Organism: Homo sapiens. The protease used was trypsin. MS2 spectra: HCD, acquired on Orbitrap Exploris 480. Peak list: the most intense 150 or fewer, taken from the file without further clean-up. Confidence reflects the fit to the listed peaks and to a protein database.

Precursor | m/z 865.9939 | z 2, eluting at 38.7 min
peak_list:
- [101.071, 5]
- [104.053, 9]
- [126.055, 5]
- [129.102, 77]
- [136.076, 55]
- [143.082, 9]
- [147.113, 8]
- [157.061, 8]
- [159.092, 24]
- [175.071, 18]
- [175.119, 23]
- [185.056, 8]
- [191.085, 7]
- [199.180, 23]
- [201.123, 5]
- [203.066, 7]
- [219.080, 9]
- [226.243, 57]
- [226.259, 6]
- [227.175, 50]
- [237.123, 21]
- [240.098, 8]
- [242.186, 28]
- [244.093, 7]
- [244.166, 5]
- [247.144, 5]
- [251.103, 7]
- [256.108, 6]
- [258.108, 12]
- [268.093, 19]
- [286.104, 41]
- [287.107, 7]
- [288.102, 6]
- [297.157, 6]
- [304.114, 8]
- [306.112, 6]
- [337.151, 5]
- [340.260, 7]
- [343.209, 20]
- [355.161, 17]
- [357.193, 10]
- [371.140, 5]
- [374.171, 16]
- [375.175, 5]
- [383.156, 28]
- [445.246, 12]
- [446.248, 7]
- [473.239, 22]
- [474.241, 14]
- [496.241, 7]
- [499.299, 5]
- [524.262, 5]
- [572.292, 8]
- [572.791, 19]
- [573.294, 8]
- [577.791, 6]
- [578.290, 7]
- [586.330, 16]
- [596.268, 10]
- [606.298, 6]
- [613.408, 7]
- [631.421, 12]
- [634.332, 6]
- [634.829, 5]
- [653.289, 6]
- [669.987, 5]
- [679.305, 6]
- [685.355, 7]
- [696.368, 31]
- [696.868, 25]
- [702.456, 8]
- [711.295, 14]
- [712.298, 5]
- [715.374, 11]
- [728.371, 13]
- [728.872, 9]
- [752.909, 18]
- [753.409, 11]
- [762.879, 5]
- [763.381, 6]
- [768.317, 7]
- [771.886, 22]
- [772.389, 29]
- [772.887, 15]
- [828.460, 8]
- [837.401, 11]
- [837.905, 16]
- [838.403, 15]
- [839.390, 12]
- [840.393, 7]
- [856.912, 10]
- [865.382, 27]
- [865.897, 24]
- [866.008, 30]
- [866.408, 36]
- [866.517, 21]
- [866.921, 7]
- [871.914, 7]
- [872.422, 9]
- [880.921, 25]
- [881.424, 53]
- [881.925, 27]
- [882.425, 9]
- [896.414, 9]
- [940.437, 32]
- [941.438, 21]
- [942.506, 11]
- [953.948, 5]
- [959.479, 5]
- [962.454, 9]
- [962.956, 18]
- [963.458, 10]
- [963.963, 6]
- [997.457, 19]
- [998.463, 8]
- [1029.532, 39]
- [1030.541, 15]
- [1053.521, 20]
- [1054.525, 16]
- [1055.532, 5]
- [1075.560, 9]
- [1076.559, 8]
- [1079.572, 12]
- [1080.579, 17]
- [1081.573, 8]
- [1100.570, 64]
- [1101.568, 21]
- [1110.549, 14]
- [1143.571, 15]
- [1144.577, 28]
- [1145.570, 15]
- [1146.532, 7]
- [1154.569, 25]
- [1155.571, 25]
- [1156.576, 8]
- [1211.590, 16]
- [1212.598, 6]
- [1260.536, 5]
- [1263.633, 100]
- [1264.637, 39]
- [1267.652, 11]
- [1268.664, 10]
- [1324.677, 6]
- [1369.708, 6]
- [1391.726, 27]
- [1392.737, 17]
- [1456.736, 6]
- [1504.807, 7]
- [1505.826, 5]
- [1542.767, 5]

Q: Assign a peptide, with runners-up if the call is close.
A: LLIKYASNLESGVPAR
Reliability: almost certain

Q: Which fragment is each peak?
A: 136.08 Imm-Y; 175.12 y1; 199.18 a2; 227.18 b2; 340.26 b3; 343.21 y3; 499.30 y5; 586.33 y6; 613.41 b5-H2O; 631.42 b5; 696.37 y13++; 696.87 y13++ iso1; 702.46 b6; 715.37 y7; 752.91 y14++; 753.41 y14++ iso1; 828.46 y8; 942.51 y9; 1029.53 y10; 1030.54 y10 iso1; 1100.57 y11; 1101.57 y11 iso1; 1263.63 y12; 1264.64 y12 iso1; 1391.73 y13; 1392.74 y13 iso1; 1504.81 y14

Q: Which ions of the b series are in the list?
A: b2, b3, b5 and b6.

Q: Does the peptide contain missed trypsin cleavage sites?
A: 1 missed, following K4.

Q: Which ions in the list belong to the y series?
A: y1, y3, y5, y6, y7, y8, y9, y10, y11, y12, y13 and y14.

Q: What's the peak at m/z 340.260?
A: Peak m/z 340.260 -> b3: the first 3 residues (LLI), charge 1+.